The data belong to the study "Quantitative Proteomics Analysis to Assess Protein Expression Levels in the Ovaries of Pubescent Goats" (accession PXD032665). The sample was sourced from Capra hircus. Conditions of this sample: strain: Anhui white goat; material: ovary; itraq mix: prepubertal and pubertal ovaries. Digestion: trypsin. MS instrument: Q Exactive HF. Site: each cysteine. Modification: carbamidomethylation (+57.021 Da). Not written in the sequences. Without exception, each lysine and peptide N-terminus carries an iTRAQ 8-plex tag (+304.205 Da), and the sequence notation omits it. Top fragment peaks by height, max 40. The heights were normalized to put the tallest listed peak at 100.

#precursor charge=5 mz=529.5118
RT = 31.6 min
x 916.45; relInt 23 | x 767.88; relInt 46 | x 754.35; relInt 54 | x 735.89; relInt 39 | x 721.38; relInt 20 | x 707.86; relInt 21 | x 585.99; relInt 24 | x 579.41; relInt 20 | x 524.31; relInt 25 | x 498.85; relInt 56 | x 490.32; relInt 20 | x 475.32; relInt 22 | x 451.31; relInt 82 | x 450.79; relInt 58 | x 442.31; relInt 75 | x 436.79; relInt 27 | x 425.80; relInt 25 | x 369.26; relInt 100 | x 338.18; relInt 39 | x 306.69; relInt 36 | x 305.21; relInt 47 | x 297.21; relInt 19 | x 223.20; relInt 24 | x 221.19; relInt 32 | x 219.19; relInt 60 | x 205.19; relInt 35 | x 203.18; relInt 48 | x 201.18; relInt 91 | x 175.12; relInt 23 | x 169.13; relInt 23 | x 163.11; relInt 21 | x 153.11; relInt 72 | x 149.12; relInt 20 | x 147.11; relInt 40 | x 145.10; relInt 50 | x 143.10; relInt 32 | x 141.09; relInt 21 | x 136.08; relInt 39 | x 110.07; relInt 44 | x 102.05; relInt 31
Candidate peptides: {"KYM(ox)EENDLLKK": "almost certain"}
Mods: oxidation on M3
Formula: C90[13C]28H199N27[15N]4O33S
Precursor error: -6.1 ppm
Intensity explained: 35%
Neutral mass: 2642.523 Da
Peak identities:
451.31	y1
442.31	y2++
498.85	y3++
369.26	b1++
450.79	b2++
524.31	b3++
767.88	b7++
102.05	imm E
136.08	imm Y
305.21	cleaved tag